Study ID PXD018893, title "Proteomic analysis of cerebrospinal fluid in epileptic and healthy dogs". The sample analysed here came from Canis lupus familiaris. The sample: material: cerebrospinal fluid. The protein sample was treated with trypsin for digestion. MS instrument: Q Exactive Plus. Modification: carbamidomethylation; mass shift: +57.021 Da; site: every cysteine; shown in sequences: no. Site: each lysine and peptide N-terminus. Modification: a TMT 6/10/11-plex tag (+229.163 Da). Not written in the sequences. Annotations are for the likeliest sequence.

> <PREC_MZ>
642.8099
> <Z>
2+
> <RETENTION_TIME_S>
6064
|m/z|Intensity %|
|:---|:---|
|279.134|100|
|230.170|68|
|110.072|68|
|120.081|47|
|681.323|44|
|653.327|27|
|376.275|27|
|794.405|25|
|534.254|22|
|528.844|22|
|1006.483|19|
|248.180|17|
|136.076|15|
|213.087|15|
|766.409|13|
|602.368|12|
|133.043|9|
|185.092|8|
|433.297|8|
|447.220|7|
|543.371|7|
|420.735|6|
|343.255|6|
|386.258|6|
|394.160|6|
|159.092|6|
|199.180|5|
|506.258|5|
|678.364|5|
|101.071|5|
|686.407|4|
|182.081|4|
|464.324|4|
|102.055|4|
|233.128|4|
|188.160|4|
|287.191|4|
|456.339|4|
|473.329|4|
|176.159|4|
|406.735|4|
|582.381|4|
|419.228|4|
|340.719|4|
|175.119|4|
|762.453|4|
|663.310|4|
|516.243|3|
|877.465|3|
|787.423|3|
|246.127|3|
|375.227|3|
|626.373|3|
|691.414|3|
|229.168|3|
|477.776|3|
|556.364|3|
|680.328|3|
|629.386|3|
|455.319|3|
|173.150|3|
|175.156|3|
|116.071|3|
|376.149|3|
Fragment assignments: [(182.081, "y1 +Y"), (279.134, "y2 +P"), (394.160, "y3 +D"), (287.191, "b1 +G"), (447.220, "b2 +C"), (534.254, "b3 +S"), (681.323, "b4 +F"), (794.405, "b5 +L"), (1006.483, "b7 +PD"), (376.149, "y3-18"), (516.243, "b3-18"), (663.310, "b4-18"), (419.228, "a2"), (506.258, "a3"), (653.327, "a4"), (766.409, "a5"), (185.092, "internal PD-28"), (213.087, "internal PD"), (120.081, "F immonium"), (133.043, "C(cam) immonium"), (136.076, "Y immonium"), (230.170, "cleaved tag")]
Call: GCSFLPDPY
Assignment confidence: 0.99
PTMs: only the fixed ones; Mass error: -0.5 ppm; Bond coverage: 8 of 8; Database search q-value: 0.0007; Order not fixed by the main ion series: none